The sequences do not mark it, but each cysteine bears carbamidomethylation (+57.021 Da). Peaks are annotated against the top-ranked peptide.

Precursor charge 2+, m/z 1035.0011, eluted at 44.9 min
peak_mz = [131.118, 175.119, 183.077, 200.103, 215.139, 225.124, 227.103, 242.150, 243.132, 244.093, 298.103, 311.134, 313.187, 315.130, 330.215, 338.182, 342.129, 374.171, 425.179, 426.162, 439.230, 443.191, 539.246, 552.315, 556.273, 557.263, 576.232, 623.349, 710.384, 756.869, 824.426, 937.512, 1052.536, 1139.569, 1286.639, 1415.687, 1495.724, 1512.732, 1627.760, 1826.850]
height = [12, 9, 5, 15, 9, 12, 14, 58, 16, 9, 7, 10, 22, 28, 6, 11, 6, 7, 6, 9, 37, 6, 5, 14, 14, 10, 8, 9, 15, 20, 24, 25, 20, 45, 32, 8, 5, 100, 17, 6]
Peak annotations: y1 at 175.119, int QA at 200.103, int IT at 215.139, b2-NH3 at 225.124, int PE at 227.103, b2 at 242.150, int QD at 244.093, b3 at 313.187, int AQD at 315.130, y2 at 338.182, int DPE at 342.129, int PEF at 374.171, y3 at 439.230, int QAQD at 443.191, b5-NH3 at 539.246, y4 at 552.315, b5 at 556.273, int PEFSD at 576.232, y5 at 623.349, y6 at 710.384, y13²⁺ at 756.869, y7 at 824.426, y8 at 937.512, y9 at 1052.536, y10 at 1139.569, y11 at 1286.639, y12 at 1415.687, y13 at 1512.732, y14 at 1627.760, y16 at 1826.850
Sequence: IQAQDPEFSDLNSAITYR via the M+1 peak
Assignment confidence: 90%
Mods: none | Molecular formula: C90H138N24O32 | Matched intensity: 87% | Species: Homo sapiens

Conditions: The sample was taken from Homo sapiens. Proteins were cut into peptides with trypsin. The spectra were recorded with HCD fragmentation.